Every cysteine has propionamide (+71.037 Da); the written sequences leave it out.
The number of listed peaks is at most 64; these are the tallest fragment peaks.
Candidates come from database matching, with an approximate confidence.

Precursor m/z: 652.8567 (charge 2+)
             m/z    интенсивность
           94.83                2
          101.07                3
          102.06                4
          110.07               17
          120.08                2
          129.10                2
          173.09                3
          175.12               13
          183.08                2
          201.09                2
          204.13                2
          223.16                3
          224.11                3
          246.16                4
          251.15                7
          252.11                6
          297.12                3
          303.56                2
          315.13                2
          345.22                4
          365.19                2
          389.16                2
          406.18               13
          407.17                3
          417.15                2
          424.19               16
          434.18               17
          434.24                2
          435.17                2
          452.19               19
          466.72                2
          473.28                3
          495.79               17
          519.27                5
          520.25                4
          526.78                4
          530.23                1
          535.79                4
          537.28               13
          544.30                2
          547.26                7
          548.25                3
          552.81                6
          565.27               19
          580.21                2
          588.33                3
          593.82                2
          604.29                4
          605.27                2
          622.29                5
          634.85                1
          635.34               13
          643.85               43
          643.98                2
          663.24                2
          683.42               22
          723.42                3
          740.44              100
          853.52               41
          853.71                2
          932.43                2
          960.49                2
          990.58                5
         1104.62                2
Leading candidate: EANHLGPLQVAR, near certain, 99%
PTMs: none
Formula: C56H93N19O17
Calculated mass: 1303.6997 Da
Explained intensity: 84%
Cleavages seen: 10 of 11
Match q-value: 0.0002
Observed mass: 1303.699 Da
Stretches of unproven order: P7-L8
Fragment annotation:
- y1+ +R, 175.12
- y2+ +A, 246.16
- y3+ +V, 345.22
- y4+ +Q, 473.28
- y6+ +PL, 683.42
- y7+ +G, 740.44
- y8+ +L, 853.52
- y9+ +H, 990.58
- y9++, 495.79
- y10+ +N, 1104.62
- y10++, 552.81
- y11++ +A, 588.33
- b2+ +EA, 201.09
- b3+ +N, 315.13
- b4+ +H, 452.19
- b5+ +L, 565.27
- b6+ +G, 622.29
- b9+ +PLQ, 960.49
- y7-NH3+, 723.42
- y10-NH3++, 544.30
- b2-H2O+, 183.08
- b3-H2O+, 297.12
- b4-H2O+, 434.18
- b5-H2O+, 547.26
- b5-NH3+, 548.25
- b6-H2O+, 604.29
- b6-NH3+, 605.27
- a1+, 102.06
- a2+, 173.09
- a4+, 424.19
- a5+, 537.28
- parent-H2O++, 643.85
- int(HL-CO), 223.16
- int(NH-CO), 224.11
- int(HL), 251.15
- int(NH), 252.11
- int(NHL), 365.19
- Q immonium, 101.07
- H immonium, 110.07

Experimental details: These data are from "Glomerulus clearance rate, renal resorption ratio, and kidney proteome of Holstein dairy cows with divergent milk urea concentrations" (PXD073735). Biological source: Bos taurus. Kidney cortex and medulla powder was lysed, separated by SDS-PAGE, and each lane cut into 10 slices for in-gel trypsin digestion. Peptides were run on EASY-nLC 1200 C18 nanoLC with a Q Exactive HF Orbitrap; slice data merged per animal. Sample details: strain: German Holstein; material: kidney cortex and medulla; medium: total mixed ration, 15% crude protein. Digestion of the proteins employed trypsin. Data acquired on Q Exactive HF.